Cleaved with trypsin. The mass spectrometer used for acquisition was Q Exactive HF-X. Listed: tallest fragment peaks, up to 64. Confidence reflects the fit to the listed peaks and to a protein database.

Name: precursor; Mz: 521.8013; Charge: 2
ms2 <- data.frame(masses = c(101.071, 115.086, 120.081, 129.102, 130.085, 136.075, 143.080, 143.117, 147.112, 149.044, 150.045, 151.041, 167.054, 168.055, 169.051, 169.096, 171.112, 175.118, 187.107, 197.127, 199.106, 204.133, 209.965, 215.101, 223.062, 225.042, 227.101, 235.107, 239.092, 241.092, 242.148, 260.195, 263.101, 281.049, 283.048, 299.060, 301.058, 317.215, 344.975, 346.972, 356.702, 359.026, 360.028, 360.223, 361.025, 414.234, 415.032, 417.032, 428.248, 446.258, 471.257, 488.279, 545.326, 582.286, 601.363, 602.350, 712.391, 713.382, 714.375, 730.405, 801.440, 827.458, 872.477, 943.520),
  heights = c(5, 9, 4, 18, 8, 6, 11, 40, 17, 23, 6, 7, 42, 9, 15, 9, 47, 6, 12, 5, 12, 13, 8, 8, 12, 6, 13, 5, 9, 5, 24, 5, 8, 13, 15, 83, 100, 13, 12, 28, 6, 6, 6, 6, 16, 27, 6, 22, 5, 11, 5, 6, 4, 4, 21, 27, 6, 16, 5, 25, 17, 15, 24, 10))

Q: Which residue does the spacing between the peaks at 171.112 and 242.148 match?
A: Spacing 71.036 -> alanine (A), residue mass 71.037.

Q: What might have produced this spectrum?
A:
#1 VAAAQGVELGK | 90%

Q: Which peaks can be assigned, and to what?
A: y1+ = 147.112, y2+ = 204.133, y3+ = 317.215, y4+ = 446.258, y5+ = 545.326, y6+ = 602.350, y7+ = 730.405, y8+ = 801.440, y9+ = 872.477, y10+ = 943.520, b2+ = 171.112, b3+ = 242.148, y1-H2O+ = 129.102, y1-NH3+ = 130.085, y2-NH3+ = 187.107, y4-H2O+ = 428.248, y7-H2O+ = 712.391, y7-NH3+ = 713.382, y7-H2O++ = 356.702, a2+ = 143.117, immonium Q = 101.071

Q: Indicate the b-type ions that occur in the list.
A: b2 and b3.

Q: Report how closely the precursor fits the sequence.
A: The theoretical m/z is 521.7982, which gives an error of +5.9 ppm.

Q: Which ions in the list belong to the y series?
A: y1, y2, y3, y4, y5, y6, y7, y8, y9 and y10.

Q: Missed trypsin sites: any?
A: Zero.